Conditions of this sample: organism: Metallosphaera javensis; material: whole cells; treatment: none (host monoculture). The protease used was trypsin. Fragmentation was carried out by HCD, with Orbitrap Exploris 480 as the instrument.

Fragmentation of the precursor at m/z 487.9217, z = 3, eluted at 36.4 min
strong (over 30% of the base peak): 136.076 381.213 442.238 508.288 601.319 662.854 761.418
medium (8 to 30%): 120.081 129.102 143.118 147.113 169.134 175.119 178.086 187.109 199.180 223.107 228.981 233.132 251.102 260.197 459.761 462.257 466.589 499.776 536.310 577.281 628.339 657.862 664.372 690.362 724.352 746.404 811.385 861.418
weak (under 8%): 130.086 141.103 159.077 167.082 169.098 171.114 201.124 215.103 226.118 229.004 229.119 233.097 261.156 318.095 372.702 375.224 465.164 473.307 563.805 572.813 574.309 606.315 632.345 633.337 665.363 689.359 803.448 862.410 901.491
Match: M(+15.99)LGEPPREFTIR
Confidence: high, 99%
Other contenders: none
Precursor error: -0.9 ppm
Intensity explained: 28%
Backbone bonds with an ion: 7 of 11
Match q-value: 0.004
Neutral mass: 1460.743 Da
Assigned peaks:
175.119,y1
665.363,y5
459.761,y7++
508.288,y8++
572.813,y9++
601.319,y10++
657.862,y11++
803.448,y6-H2O
901.491,y7-NH3
499.776,y8-NH3++
563.805,y9-H2O++
233.132,a2
466.589,p-CH4SO+++
120.081,imm(F)